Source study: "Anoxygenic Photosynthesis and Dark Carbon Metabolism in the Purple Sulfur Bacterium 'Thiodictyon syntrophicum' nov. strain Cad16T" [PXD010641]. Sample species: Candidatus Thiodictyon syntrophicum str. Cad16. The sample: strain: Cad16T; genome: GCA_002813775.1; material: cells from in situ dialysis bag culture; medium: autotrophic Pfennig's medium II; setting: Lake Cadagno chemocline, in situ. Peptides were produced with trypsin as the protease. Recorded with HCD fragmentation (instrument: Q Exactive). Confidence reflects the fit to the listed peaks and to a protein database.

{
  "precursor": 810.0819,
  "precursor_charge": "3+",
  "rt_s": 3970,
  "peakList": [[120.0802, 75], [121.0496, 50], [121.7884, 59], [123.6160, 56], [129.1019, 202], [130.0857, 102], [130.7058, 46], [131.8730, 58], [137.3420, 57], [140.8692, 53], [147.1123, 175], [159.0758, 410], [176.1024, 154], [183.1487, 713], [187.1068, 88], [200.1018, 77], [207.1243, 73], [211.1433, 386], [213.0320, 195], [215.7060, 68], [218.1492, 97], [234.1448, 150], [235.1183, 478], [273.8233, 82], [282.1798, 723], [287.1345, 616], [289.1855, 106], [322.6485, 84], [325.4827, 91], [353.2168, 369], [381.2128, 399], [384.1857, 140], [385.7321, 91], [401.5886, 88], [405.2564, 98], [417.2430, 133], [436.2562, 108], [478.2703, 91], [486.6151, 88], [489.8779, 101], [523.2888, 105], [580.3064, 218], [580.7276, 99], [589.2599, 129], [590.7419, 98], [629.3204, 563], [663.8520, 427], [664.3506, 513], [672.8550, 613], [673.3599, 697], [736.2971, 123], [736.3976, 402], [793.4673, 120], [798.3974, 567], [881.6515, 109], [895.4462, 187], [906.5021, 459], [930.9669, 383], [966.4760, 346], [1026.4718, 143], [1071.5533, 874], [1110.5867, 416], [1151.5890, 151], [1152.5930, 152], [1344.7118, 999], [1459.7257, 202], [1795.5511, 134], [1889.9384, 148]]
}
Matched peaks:
| m/z | ion |
|---|---|
| 147.1123 | y1+ +K |
| 234.1448 | y2+ +S |
| 381.2128 | y3+ +F |
| 580.3064 | y5+ +AQ |
| 736.3976 | y7+ +GV |
| 906.5021 | y9+ +GL |
| 1110.5867 | y11+ +GF |
| 1344.7118 | y13+ +PH |
| 672.8550 | y13++ |
| 1459.7257 | y14+ +D |
| 895.4462 | y18++ |
| 930.9669 | y19++ +A |
| 966.4760 | y20++ +A |
| 1071.5533 | y22++ +PI |
| 159.0758 | b2+ +TG |
| 287.1345 | b3+ +Q |
| 384.1857 | b4+ +P |
| 129.1019 | y1-H2O+ |
| 130.0857 | y1-NH3+ |
| 663.8520 | y13-H2O++ |
| 664.3506 | y13-NH3++ |
| 183.1487 | PI-CO internal |
| 200.1018 | AQ internal |
| 207.1243 | PH-CO internal |
| 211.1433 | PI internal |
| 235.1183 | PH internal |
| 282.1798 | PIA internal |
| 353.2168 | PIAA internal |
| 120.0802 | imm F |
| 673.3599 | y13++ iso1 |
Rank 1: TGQPIAATSAADPHGFGLGVAQFSK (prob. 0.99)
Modified residues: none
Elemental formula: C108H166N30O34
Theoretical neutral mass: 2427.2183 Da
Explained intensity: 71%
Bonds covered: 15 of 24
Protein: Beta-lactamase-related domain-containing protein (THSYN_27055, A0A2K8UFB4)
Protein positions: 316-340
Organism: Candidatus Thiodictyon